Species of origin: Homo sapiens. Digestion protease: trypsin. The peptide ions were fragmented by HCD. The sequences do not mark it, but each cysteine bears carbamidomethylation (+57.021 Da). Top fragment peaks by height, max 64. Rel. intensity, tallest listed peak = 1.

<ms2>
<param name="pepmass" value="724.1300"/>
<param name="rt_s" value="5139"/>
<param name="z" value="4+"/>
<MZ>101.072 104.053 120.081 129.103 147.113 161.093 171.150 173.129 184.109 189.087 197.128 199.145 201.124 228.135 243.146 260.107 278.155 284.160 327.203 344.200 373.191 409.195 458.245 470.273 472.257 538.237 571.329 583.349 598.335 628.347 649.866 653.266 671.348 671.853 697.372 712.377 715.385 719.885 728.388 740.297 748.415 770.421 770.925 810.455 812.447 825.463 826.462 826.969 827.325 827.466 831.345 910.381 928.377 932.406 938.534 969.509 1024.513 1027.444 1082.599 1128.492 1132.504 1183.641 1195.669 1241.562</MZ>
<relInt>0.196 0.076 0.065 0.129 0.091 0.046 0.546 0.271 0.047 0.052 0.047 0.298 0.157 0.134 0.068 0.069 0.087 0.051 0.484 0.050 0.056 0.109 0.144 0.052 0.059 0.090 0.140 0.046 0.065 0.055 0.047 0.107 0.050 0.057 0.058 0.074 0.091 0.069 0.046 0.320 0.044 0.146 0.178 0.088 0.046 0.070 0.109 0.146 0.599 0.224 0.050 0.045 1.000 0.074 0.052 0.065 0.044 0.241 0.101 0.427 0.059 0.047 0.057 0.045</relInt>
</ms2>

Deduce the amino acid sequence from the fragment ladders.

The precursor appears at m/z 724.1300 with charge 4+; its neutral mass is 2892.491 Da.

We read the y series from the C-terminus, starting from water plus a proton (19.018):
y1 147.113: +128.095 = K
y2 278.155: +131.042 = M
y3 409.195: +131.040 = M
y4 538.237: +129.042 = E
y5 653.266: +115.029 = D
y6 740.297: +87.031 = S
y7 827.325: +87.028 = S
y8 928.377: +101.052 = T
y9 1027.444: +99.067 = V
y10 1128.492: +101.048 = T
MH+ - last y ion: 1765.01 = a gap of unknown composition

b series from the N-terminal end, starting value H+ (1.007):
b2 199.145: +198.138 = tentatively V + V
b3 327.203: +128.058 = Q
b4 458.245: +131.042 = M
b5 571.329: +113.084 = L/I
b6 628.347: +57.018 = G
b7 715.385: +87.038 = S
b(n) 1183.641: +468.256 = a gap of unknown composition

Given the precursor mass, the b ion at 1183.641 and the y ion at 1128.492 break bonds that are 582.37 apart: a gap of unknown composition

Combined: <gap 198.138>QMLGS<gap 468.256><gap 582.37>TVTSSDEMMK. These steps give only the mass of each gap. I and L are not distinguished.

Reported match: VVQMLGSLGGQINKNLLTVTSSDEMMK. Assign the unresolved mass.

The gap of 198.138 is VV, calculated 198.137.
The gap of 468.256 is LGGQI, calculated 468.270.
The gap of 582.37 is NKNLL, calculated 582.349.
The peptide's calculated mass is 2892.476 Da.

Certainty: 99%
Fragment ions:
928.377  y(8)
827.325  y(7)
171.150  a(2)
327.203  b(3)
1128.492  y(10)
740.297  y(6)
199.145  b(2)
173.129  SL-CO internal
1027.444  y(9)
827.466  b(16)^2 13C
101.072  immonium Q
770.925  b(15)^2 13C
201.124  SL internal
826.969  b(16)^2
770.421  b(15)^2
458.245  b(4)
571.329  b(5)
228.135  VQ internal
129.103  y(1)-H2O
409.195  y(3)
653.266  y(5)
715.385  b(7)
147.113  y(1)
538.237  y(4)
810.455  b(8)-H2O
278.155  y(2)
104.053  immonium M
260.107  QM internal
243.146  NK internal
472.257  VQML internal
697.372  b(7)-H2O
373.191  QML internal
628.347  b(6)
189.087  TS internal
470.273  INKN internal
1183.641  b(12)
161.093  TS-CO internal
1024.513  y(19)-H2O^2